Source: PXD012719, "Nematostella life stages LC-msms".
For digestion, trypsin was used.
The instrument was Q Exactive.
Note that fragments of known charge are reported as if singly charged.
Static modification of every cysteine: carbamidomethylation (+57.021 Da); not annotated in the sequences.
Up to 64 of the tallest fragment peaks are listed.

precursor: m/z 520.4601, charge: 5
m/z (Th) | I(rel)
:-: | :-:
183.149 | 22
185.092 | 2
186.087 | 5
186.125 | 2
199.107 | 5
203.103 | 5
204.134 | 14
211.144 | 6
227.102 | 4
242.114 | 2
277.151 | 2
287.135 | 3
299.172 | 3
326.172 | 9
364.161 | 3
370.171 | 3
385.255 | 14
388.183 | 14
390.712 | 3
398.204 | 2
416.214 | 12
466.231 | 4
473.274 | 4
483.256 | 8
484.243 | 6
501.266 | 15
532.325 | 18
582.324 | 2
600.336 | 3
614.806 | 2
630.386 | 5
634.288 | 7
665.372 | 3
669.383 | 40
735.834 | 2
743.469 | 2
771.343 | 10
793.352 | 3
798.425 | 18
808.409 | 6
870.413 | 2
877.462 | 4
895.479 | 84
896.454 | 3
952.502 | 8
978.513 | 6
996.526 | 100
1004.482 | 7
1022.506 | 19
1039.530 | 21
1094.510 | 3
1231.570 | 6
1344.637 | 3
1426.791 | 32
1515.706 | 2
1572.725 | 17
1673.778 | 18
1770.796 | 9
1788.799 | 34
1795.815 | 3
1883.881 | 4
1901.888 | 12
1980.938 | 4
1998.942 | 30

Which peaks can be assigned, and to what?
1788.799 is y17+ | 1998.942 is y19+ | 1673.778 is y16+ | 1572.725 is y15+ | 501.266 is b5+ | 204.134 is y2+ | 388.183 is b4+ | 1901.888 is y18+ | 416.214 is y4+ | 771.343 is y7+ | 1770.796 is y17-H2O+ | 326.172 is int. PLD | 483.256 is b5-H2O+ | 634.288 is y6+ | 1231.570 is y11+ | 484.243 is b5-NH3+ | 203.103 is b2+ | 1980.938 is y19-H2O+ | 1883.881 is y18-H2O+ | 473.274 is a5+ | 287.135 is int. TGQ | 600.336 is b6+ | 299.172 is int. GQL | 370.171 is b4-H2O+ | 1094.510 is y10+ | 1344.637 is y12+ | 582.324 is b6-H2O+ | 870.413 is y8+ | 185.092 is b2-H2O+ | 242.114 is b3-H2O+ | 398.204 is y4-H2O+ | 1515.706 is y14+ | 186.125 is y2-H2O+

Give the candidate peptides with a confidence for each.
* TTGQLVPLDTGGNLHSHVHMSPDGK - 0.99

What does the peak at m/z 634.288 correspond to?
The annotation at m/z 634.288 is y6+, which stands for the last 6 residues (MSPDGK), charge 1+.